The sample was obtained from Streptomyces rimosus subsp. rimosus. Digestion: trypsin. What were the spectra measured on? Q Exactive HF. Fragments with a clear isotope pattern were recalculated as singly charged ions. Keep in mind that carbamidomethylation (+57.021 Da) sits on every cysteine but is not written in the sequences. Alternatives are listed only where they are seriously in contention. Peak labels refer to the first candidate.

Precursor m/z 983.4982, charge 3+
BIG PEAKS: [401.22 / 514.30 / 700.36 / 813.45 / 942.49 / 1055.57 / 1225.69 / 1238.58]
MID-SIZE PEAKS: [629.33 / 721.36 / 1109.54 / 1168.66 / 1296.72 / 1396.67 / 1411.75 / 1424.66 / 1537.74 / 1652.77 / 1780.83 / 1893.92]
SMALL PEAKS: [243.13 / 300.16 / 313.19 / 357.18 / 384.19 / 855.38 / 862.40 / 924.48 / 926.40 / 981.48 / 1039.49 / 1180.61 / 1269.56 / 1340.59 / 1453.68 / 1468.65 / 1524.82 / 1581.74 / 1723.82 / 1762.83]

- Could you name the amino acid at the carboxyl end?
  R = arginine.

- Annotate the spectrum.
  y3 (401.22) | y4 (514.30) | y5 (629.33) | y6 (700.36) | y7 (813.45) | y8 (942.49) | y9 (1055.57) | y10 (1168.66) | y11 (1225.69) | y12 (1296.72) | y13 (1411.75) | y14 (1524.82) | b3 (313.19) | b7 (721.36) | b9 (981.48) | b10 (1109.54) | b11 (1238.58) | b12 (1424.66) | b13 (1537.74) | b14 (1652.77) | b15 (1723.82) | b15++ (862.40) | b16 (1780.83) | b17 (1893.92) | y3-NH3 (384.19) | y8-H2O (924.48) | b16-H2O (1762.83) | a12 (1396.67) | IE internal (243.13) | LDA internal (300.16) | LDAG internal (357.18)

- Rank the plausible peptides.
    AQLAAEHPYQEWLDAGLIELADLPER | near certain, 99%

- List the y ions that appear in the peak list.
  y3, y4, y5, y6, y7, y8, y9, y10, y11, y12, y13 and y14.

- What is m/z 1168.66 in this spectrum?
  Peak m/z 1168.66 -> y10: the last 10 residues (LIELADLPER), charge 1+.

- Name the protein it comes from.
  Glutamate synthase (NADPH) large chain (gltB1, A0ABY3ZAX9), residues 445 to 470.

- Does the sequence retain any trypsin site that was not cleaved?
  There are none.